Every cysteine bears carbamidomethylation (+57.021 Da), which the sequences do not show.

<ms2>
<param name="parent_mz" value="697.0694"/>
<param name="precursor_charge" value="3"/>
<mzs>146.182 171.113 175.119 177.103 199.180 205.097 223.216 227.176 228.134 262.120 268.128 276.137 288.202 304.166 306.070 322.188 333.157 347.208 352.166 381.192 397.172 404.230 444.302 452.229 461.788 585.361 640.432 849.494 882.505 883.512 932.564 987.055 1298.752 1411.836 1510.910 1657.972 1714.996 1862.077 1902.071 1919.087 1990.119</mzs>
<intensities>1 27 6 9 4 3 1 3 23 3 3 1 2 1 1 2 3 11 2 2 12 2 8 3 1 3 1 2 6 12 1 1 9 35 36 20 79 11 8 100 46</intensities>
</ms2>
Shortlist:
1. VAGFGFVIELAGLKGADRLR	very strong
Modifications: none
Precursor mass error: +0.9 ppm
Explained intensity: 86%
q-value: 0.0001
Source protein: Adenine phosphoribosyltransferase (apt, A0A060HL96)
Residues: 163-182
Organism: Nitrososphaera viennensis
Precursor neutral mass: 2088.186 Da
Order taken from the database: L10-D17
Peak identities: 1919.087 -> y18+ | 1714.996 -> y16+ | 1990.119 -> y19+ | 1510.910 -> y14+ | 1411.836 -> y13+ | 171.113 -> b2+ | 228.134 -> b3+ | 1657.972 -> y15+ | 1862.077 -> y17+ | 1298.752 -> y12+ | 177.103 -> int GF-CO | 1902.071 -> y18-NH3+ | 444.302 -> y3+ | 175.119 -> y1+ | 205.097 -> int GF | 585.361 -> y11++ | 262.120 -> int GFG | 333.157 -> int AGFG | 352.166 -> int FGF | 288.202 -> y2+ | 849.494 -> y16-NH3++ | 987.055 -> y19-NH3++ | 304.166 -> int GFV

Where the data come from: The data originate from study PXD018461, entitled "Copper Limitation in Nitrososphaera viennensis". Species sampled: Nitrososphaera viennensis EN76. Sample conditions: strain: EN76; material: cells; treatment: copper limitation (TETA chelator); time: 13 days; extract: TRIzol protein extract. The peptides come from proteins digested with trypsin. Note that the instrument was Q Exactive Plus. Multiply charged fragments may be listed at their singly charged m/z, since the data were charge-deconvoluted.